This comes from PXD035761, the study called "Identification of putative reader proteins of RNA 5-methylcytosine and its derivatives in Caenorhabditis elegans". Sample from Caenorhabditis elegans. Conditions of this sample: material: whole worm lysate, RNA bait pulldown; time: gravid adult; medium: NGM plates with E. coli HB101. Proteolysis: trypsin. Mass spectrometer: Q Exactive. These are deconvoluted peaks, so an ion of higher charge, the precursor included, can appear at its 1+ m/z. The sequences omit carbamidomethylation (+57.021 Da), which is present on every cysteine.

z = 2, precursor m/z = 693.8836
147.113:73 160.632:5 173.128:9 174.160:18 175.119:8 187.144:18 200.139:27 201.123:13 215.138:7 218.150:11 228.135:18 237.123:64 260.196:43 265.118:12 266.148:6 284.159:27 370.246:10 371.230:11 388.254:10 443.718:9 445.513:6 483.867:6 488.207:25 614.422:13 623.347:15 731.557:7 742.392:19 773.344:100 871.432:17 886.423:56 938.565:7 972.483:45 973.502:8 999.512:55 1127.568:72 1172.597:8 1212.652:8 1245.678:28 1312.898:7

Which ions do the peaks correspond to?
y1 147.11; y2 260.20; y3 388.25; y5 614.42; b4 488.21; b7 773.34; b8 886.42; b8++ 443.72; b9 999.51; b10 1127.57; y3-H2O 370.25; y3-NH3 371.23

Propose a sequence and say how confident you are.
SREDVADLLQLK [almost certain, 99%]

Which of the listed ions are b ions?
b4, b7, b8, b9 and b10.

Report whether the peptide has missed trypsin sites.
Cleavage did not occur after R2; the total is 1.